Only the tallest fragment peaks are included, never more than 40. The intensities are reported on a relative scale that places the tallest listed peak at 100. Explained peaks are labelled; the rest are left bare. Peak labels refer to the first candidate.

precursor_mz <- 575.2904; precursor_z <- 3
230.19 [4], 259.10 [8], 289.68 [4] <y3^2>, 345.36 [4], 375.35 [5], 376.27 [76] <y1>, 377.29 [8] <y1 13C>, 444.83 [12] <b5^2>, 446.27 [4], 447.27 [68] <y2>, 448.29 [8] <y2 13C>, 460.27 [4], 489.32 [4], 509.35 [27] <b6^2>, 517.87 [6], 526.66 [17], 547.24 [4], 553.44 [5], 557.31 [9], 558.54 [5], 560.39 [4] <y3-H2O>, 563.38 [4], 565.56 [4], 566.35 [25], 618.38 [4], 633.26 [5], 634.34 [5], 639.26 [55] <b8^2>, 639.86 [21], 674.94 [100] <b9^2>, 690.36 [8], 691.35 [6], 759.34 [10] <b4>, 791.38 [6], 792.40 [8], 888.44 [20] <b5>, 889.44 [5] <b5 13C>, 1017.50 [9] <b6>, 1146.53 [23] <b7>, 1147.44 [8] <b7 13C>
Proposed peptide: [TMT6plex]-DLDWEEEMAK[TMT6plex] (0.99)
Modified residues: a TMT 6/10/11-plex tag on the N-terminus and a TMT 6/10/11-plex tag on K10; Monoisotopic mass: 1722.8540 Da; Error: -2.7 ppm; Matched intensity: 71%; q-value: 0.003; Observed mass: 1722.849 Da

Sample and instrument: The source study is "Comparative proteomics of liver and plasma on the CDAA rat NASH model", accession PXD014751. The biological source of the sample is Rattus norvegicus. Recorded for this sample: strain: Han Wistar (RjHan:WI); time: 12 weeks on diet; diet: CDAA and CSAA animals mixed in one TMT plex. Proteolysis: trypsin. Precursors were fragmented using CID; instrument: Orbitrap Fusion Lumos. Fragment masses are of low resolution, good to about 0.5 m/z.